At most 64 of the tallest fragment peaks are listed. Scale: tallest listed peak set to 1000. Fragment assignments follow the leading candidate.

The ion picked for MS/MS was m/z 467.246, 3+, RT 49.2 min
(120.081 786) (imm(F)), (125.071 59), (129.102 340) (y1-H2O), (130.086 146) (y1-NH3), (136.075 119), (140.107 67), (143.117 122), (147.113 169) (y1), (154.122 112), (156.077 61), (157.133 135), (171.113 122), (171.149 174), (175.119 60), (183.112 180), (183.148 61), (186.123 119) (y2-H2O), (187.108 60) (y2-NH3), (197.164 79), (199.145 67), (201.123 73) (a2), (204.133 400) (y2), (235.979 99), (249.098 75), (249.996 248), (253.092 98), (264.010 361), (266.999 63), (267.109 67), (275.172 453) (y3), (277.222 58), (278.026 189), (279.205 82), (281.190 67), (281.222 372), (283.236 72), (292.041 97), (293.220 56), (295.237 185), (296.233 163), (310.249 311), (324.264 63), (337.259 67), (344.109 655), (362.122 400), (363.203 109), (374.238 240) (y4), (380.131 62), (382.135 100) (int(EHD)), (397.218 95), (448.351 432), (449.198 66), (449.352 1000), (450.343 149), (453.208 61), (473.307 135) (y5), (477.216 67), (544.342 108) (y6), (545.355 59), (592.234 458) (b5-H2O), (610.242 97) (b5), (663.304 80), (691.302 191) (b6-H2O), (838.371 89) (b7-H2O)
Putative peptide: EVEHDVFAVVAGK
P(correct): 99%
Modifications: none; Share of listed intensity explained: 35%; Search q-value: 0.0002; Measured neutral mass: 1398.716 Da; Peptide ends: one end was not made by the enzyme; Residues the ladder does not order: E1-D5, V6-F7

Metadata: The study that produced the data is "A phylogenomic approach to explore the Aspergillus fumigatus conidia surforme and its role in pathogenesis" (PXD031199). Sample conditions: material: conidial surface peptides (trypsin shaving); medium: potato dextrose agar. The protease used was trypsin. The experiment used Q Exactive HF as its mass spectrometer.